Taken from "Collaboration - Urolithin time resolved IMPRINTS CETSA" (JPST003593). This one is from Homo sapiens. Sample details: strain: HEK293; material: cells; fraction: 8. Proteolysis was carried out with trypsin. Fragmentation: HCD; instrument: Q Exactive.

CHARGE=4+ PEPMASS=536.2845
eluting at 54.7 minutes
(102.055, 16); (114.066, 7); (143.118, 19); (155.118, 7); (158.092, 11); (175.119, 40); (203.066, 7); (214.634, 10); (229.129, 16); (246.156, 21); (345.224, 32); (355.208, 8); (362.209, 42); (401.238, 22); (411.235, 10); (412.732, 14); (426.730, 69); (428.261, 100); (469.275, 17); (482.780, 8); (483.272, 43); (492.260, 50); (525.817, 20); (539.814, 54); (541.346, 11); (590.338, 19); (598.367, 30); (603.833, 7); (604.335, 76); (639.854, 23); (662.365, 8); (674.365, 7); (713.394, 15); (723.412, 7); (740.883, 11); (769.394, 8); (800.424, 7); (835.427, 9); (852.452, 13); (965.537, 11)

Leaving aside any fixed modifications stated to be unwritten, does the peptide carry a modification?
Yep: a TMTpro tag on the N-terminus and oxidation on M13.

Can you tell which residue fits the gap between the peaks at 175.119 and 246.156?
It works out to 71.037, which fits alanine (A) (residue mass 71.037).

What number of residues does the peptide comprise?
A total of 16 residues.

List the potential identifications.
(tmtpro)-RFDEILEASDGIM(ox)VAR, 99%

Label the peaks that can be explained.
102.055 = imm. E; 158.092 = y1-NH3; 175.119 = y1; 203.066 = internal SD; 229.129 = y2-NH3; 246.156 = y2; 345.224 = y3; 362.209 = b3²⁺; 426.730 = b4²⁺; 428.261 = y4-CH4SO; 483.272 = b5²⁺; 492.260 = y4; 539.814 = b6²⁺; 541.346 = y5-CH4SO; 598.367 = y6-CH4SO; 604.335 = b7²⁺; 639.854 = b8²⁺; 662.365 = y6; 674.365 = b9-H2O²⁺; 713.394 = y7-CH4SO; 723.412 = b3; 740.883 = b10²⁺; 769.394 = b11²⁺; 800.424 = y8-CH4SO; 835.427 = b4-NH3; 852.452 = b4; 965.537 = b5

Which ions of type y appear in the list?
y1, y2, y3, y4 and y6.

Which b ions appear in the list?
b3, b4, b5, b6, b7, b8, b10 and b11.

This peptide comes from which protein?
Pyruvate kinase PKM (PKM, P14618), residues 279 to 294.

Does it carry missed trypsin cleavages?
The sequence shows 1: after R1.